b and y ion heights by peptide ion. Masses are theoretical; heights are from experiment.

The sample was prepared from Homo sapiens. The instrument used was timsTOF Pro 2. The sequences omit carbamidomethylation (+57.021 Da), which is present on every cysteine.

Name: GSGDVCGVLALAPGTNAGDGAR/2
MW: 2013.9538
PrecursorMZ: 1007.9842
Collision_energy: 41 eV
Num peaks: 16
303.178 87 y3
416.178 98 b5
475.226 96 y5
576.208 56 b6
732.298 73 b8
818.375 73 y9
845.382 58 b9
915.428 100 y10
916.419 87 b10
986.465 19 y11
1029.503 77 b11
1099.549 19 y12
1100.541 58 b12
1170.586 40 y13
1254.615 83 b14
1283.670 79 y14

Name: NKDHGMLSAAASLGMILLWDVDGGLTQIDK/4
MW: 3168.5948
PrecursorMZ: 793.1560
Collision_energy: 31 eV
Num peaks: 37
262.140 26 y2
359.211 34 y6++
375.224 81 y3
398.692 35 b7++
416.232 36 y8++
477.727 100 b9++
495.231 17 b4
503.282 59 y4
513.245 66 b10++
548.764 49 b11++
552.253 38 b5
580.793 100 y11++
592.280 65 b12++
604.330 58 y5
648.822 27 b13++
673.833 86 y12++
677.333 55 b14++
717.414 30 y6
730.375 41 y13++
742.853 13 b15++
774.436 13 y7
799.395 50 b16++
831.457 43 y8
855.937 81 b17++
912.479 79 b18++
946.484 62 y9
954.446 56 b9
1005.519 76 b19++
1045.552 24 y10
1063.032 57 b20++
1096.520 27 b11
1160.579 56 y11
1198.590 73 b23++
1227.101 14 b24++
1334.167 42 b26++
1346.659 36 y12
1572.827 12 y14

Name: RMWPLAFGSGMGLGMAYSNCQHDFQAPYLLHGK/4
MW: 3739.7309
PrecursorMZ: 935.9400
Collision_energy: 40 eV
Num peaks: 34
341.193 62 y3
414.242 88 y7++
451.739 85 b7++
454.277 17 y4
474.228 40 b3
480.250 80 b8++
646.307 88 b12++
684.365 52 b5
702.849 17 b13++
730.425 37 y6
731.360 100 b14++
755.402 55 b6
827.477 69 y7
857.412 69 y14++
898.515 15 y8
902.471 49 b7
914.433 75 y15++
957.949 95 y16++
959.492 57 b8
1026.573 18 y9
1039.481 49 y17++
1046.524 38 b9
1075.000 72 y18++
1103.546 20 b10
1140.520 34 y19++
1169.031 98 y20++
1225.573 17 y21++
1234.586 40 b11
1254.083 54 y22++
1288.668 34 y11
1404.692 18 b13
1420.141 38 y26++
1422.119 32 b25++
1585.736 17 y29++

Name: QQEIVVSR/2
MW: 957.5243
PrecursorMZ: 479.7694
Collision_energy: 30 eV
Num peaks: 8
262.151 31 y2
361.219 67 y3
386.167 20 b3
460.288 91 y4
573.372 100 y5
697.388 8 b6
702.414 82 y6
830.473 35 y7

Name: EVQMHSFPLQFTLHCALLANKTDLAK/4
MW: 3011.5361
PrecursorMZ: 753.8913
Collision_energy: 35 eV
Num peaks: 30
331.234 34 y3
357.177 39 b3
395.227 52 y7++
430.745 56 y8++
446.261 11 y4
478.718 66 b8++
487.287 76 y9++
547.309 30 y5
599.290 71 b10++
672.824 33 b11++
675.404 24 y6
727.893 48 y13++
784.435 58 y14++
789.446 63 y7
834.959 49 y15++
848.419 67 b14++
859.377 23 b7
860.484 48 y8
908.493 84 y16++
972.522 40 y17++
973.568 47 y9
1020.495 26 b17++
1069.514 28 b9
1077.037 100 b18++
1086.652 22 y10
1112.556 48 b19++
1169.577 37 b20++
1197.572 42 b10
1317.719 12 y12
1454.778 26 y13

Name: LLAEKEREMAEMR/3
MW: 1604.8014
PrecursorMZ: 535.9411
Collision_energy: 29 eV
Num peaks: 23
227.175 7 b2
298.213 2 b3
306.159 26 y2
420.751 5 b7++
427.255 5 b4
435.202 5 y3
461.715 9 y7++
485.272 5 b8++
506.239 6 y4
526.237 5 y8++
550.792 3 b9++
555.350 1 b5
586.311 3 b10++
590.284 22 y9++
637.280 6 y5
650.832 4 b11++
654.805 23 y10++
684.393 1 b6
690.324 100 y11++
716.352 5 b12++
746.866 32 y12++
766.322 1 y6
922.423 1 y7